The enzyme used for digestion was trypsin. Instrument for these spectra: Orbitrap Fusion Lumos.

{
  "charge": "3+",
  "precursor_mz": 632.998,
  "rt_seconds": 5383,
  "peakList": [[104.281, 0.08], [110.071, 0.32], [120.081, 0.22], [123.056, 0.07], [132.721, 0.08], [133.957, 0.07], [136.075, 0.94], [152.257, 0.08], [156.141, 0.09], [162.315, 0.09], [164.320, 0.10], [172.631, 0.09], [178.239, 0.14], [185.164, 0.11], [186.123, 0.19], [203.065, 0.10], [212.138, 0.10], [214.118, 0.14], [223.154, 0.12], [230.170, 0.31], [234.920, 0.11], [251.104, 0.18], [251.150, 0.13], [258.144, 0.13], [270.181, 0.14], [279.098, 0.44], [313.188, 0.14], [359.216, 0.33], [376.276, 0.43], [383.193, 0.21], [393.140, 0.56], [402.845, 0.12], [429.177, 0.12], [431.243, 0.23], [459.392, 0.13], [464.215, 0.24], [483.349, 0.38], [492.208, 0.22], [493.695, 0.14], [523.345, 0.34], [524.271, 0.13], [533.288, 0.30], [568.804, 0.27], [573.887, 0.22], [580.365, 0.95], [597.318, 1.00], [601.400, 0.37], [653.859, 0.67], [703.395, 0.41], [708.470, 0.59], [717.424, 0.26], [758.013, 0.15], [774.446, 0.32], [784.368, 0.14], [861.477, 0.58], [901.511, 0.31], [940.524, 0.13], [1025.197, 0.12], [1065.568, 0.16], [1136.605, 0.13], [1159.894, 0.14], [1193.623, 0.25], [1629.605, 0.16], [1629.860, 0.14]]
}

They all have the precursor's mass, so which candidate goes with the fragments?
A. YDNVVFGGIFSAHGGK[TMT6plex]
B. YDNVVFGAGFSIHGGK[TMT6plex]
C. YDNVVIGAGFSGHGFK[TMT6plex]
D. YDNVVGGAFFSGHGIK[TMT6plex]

C, namely YDNVVIGAGFSGHGFK[TMT6plex]. Count the b and y ions that match: 6 for A, 6 for B, 19 for C and 6 for D.

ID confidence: 0.99
Annotation:
imm(H) 110.071
imm(F) 120.081
imm(Y) 136.075
NV-CO internal 186.123
NV internal 214.118
intact tag 230.170
a2 251.104
VIG internal 270.181
b2 279.098
NVV internal 313.188
y4++ 359.216
y1 376.276
b3 393.140
y6++ 431.243
a4 464.215
b4 492.208
y2 523.345
y8++ 533.288
y9++ 568.804
y3 580.365
y10++ 597.318
y11++ 653.859
y12++ 703.395
y4 717.424
y5 774.446
y6 861.477
y8 1065.568
y9 1136.605
y10 1193.623